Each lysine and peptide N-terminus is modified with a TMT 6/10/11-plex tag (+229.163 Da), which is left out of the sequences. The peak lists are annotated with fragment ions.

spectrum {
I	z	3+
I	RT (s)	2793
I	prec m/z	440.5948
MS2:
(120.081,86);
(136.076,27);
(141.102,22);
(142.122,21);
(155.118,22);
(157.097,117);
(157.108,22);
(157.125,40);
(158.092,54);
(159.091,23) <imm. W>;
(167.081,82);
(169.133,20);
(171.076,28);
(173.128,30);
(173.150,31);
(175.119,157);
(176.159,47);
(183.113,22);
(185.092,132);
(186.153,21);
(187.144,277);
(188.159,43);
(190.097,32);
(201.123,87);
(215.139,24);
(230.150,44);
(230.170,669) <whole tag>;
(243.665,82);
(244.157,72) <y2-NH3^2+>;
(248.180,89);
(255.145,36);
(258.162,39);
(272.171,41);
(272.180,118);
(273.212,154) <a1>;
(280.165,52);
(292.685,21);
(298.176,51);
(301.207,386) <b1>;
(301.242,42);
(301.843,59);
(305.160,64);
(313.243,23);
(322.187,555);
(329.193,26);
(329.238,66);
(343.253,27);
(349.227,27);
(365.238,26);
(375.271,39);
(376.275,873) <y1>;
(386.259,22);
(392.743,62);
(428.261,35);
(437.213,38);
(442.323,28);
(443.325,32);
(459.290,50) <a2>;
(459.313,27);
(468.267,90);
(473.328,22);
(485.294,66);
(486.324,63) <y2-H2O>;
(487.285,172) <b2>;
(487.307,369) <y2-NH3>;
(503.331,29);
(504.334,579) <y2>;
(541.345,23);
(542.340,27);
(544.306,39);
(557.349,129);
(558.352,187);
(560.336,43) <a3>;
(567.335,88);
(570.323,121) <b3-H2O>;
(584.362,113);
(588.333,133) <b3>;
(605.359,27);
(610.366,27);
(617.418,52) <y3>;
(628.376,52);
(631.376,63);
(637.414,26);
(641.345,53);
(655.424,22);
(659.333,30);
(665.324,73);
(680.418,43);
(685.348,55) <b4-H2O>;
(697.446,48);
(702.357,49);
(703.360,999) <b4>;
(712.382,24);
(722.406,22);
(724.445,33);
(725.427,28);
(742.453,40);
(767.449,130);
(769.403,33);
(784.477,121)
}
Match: AWTDIQK
Confidence: very high, 98%
Competing matches: none close
Elemental formula: C55[13C]8H100N12[15N]2O16 | Calculated monoisotopic mass: 1318.7651 Da | Mass error: -1.9 ppm | Precursor neutral mass: 1318.763 Da | Order not shown by the fragments: none

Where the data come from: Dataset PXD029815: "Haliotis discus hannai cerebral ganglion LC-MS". The sample was taken from Haliotis discus hannai. Conditions of this sample: run type: fraction series; material: cerebral ganglion; time of day: 00:00 (group D) and 12:00 (group L) mixed in TMT set. Proteins were proteolysed with trypsin. Acquisition: HCD on LTQ FT.